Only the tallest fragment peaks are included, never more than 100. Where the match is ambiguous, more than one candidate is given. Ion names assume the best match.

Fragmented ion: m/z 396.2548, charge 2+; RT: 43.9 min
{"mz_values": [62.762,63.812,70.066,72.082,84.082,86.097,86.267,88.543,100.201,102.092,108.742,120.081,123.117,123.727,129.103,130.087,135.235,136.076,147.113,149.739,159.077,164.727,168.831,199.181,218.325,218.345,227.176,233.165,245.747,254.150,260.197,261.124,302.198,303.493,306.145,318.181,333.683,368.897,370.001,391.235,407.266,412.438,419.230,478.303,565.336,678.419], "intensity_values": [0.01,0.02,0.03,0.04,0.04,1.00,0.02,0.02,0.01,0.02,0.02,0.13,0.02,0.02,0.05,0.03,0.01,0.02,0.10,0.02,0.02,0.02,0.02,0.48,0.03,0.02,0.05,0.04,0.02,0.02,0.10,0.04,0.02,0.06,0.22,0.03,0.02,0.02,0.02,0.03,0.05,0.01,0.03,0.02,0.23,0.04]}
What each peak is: 147.113 y1; 260.197 y2; 407.266 y3; 478.303 y4; 565.336 y5; 678.419 y6; 227.176 b2; 129.103 y1-H2O; 130.087 y1-NH3; 199.181 a2; 159.077 internal SA; 306.145 internal SAF; 419.230 internal ISAF; 84.082 Imm-K-NH3; 86.097 Imm-L/I; 120.081 Imm-F
Suggested sequence: LISAFIK
Assignment confidence: confident
Chemical formula: C39H66N8O9
Precursor mass error: -0.3 ppm
From protein: Exportin-2 (Cse1, Q9XZU1)
Location: 712-718
Protein's organism: Drosophila melanogaster
Measured neutral mass: 790.495 Da

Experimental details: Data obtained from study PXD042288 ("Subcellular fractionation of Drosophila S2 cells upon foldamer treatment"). Species: Drosophila melanogaster. The sample: material: cultured cells; medium: Schneider's Drosophila medium; time: 48 h. Cleavage enzyme: trypsin. Tandem mass spectra were obtained on Q Exactive HF by means of HCD fragmentation.